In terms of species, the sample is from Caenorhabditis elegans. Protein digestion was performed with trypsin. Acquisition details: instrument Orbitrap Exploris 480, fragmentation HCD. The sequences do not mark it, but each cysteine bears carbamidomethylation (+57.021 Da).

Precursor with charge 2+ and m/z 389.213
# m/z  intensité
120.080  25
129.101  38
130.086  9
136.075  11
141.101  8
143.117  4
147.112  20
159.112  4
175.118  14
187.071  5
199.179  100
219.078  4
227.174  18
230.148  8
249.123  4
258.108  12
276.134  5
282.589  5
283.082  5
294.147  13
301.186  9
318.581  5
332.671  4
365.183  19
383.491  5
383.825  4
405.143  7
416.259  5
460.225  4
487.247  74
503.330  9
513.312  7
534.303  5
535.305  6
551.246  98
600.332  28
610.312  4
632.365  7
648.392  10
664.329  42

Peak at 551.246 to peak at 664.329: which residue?
The spacing of 113.083 matches leucine or isoleucine (L/I), whose residue mass is 113.084.

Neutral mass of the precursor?
The m/z less the proton mass (1.00728), all multiplied by 2, is 776.411 Da.

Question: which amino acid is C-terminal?
K (lysine).

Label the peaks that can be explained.
ion	m/z
a(2)	199.179
y(5)	551.246
y(5)-CH4SO	487.247
y(6)	664.329
y(1)-H2O	129.101
y(6)-CH4SO	600.332
y(1)	147.112
y(3)	365.183
b(2)	227.174
y(2)	294.147
int GEA	258.108
y(1)-NH3	130.086
y(3)-CH4SO	301.186
y(2)-CH4SO	230.148
int GEAM[+15.9949]	405.143
int GE	187.071
y(2)-H2O	276.134
y(6) 2+	332.671
int AM[+15.9949]	219.078

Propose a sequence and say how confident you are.
LLGEAM[+15.9949]K [99%]